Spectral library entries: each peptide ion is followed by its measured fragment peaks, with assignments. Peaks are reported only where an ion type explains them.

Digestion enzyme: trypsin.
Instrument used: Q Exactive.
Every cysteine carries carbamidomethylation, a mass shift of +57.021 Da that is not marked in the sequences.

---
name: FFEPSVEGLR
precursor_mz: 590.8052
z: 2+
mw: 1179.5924
mass_to_charge: [120.081,167.081,175.119,185.093,267.150,277.119,295.145,345.225,474.269,573.334,660.367,757.422,868.454,886.459]
rel: [100,2,13,6,45,3,11,11,6,3,8,66,3,14]
ion: ["imm(F)","int(PS-H2O)","y1+","int(PS)","a2+","int(FE)","b2+","y3+","y4+","y5+","y6+","y7+","y8-H2O+","y8+"]
Conf.: 99%

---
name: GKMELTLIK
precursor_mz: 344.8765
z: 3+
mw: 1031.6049
mass_to_charge: [102.056,104.053,129.103,130.087,147.113,169.097,186.124,187.144,197.129,199.181,215.140,227.176,233.096,242.187,260.197,261.092,299.155,317.165,373.282,418.211,428.196,446.208,474.330]
rel: [11,18,100,46,68,5,24,39,8,24,26,4,8,6,38,13,15,12,16,3,3,15,12]
ion: ["imm(E)","imm(M)","y1-H2O+","y1-NH3+","y1+","b2-NH3+","b2+","y3++","int(LT-H2O)","int(LI-CO)","int(LT)","int(LI)","int(ME-CO)","y2-H2O+","y2+","int(ME)","b3-H2O+","b3+","y3+","a4+","b4-H2O+","b4+","y4+"]
Conf.: 99%

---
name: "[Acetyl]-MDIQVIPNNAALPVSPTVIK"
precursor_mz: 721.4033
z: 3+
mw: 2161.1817
mass_to_charge: [101.071,129.103,146.063,147.113,169.133,174.059,184.107,197.127,200.139,201.123,212.102,228.134,229.117,242.149,257.124,284.161,289.084,298.177,326.145,357.177,374.173,385.207,397.182,402.168,468.217,530.226,557.365,629.294,644.395,840.518,953.604]
rel: [10,9,10,15,17,29,6,7,9,33,29,19,11,5,5,11,43,7,31,9,29,11,27,38,11,16,24,16,30,100,13]
ion: ["imm(Q)","y1-H2O+","a1+","y1+","int(PV-CO)","b1+","int(PN-CO)","int(PV)","int(QV-CO)","int(TV)","int(PN)","int(QV)","int(DI)","int(IQ)","int(NAA)","int(PVS)","b2+","int(PTV)","int(PNN)","int(DIQ)","a3+","int(VSPT)","int(PNNA)","b3+","int(PNNAA)","b4+","y5+","b5+","y6+","y8+","y9+"]
Conf.: 99%